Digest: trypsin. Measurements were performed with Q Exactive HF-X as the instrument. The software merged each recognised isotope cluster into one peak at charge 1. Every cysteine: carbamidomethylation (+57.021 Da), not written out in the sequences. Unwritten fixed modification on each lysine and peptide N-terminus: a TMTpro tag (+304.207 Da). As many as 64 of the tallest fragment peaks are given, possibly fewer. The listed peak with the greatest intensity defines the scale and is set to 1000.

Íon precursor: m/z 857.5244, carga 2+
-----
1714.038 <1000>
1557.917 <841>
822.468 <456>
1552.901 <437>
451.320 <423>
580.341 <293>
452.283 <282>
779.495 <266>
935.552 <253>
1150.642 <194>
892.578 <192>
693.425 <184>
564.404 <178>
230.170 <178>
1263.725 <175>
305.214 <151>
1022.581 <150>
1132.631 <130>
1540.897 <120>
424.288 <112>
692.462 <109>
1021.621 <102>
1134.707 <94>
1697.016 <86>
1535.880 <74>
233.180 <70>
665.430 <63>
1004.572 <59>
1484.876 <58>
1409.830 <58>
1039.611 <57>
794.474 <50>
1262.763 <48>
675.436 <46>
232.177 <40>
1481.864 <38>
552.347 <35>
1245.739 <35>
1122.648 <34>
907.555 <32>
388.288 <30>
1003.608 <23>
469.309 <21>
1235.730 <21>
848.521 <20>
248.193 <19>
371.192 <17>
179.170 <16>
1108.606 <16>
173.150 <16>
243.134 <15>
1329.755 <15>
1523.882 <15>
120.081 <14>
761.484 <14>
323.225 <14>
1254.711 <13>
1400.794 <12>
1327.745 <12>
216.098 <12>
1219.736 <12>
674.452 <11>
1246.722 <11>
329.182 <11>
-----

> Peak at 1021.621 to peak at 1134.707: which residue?
Gap 113.086: leucine or isoleucine (L/I), residue mass 113.084.

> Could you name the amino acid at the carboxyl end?
Lysine, i.e. K.

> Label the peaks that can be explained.
451.320: y1 +K
564.404: y2 +I
692.462: y3 +Q
779.495: y4 +S
892.578: y5 +L
1021.621: y6 +E
1134.707: y7 +L
1262.763: y8 +Q
452.283: b1 +F
580.341: b2 +Q
693.425: b3 +L
822.468: b4 +E
935.552: b5 +L
1022.581: b6 +S
1150.642: b7 +Q
1263.725: b8 +I
674.452: y3-H2O
675.436: y3-NH3
761.484: y4-H2O
1003.608: y6-H2O
1004.572: b6-H2O
1132.631: b7-H2O
424.288: a1
552.347: a2
665.430: a3
794.474: a4
907.555: a5
1122.648: a7
1235.730: a8
848.521: parent-H2O++
1714.038: parent
216.098: int. SQ
243.134: int. LE
329.182: int. LSQ
371.192: int. QLE
120.081: imm. F
305.214: intact tag

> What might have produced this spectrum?
FQLELSQIK
Estimated confidence: 0.99

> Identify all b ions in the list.
b1, b2, b3, b4, b5, b6, b7 and b8.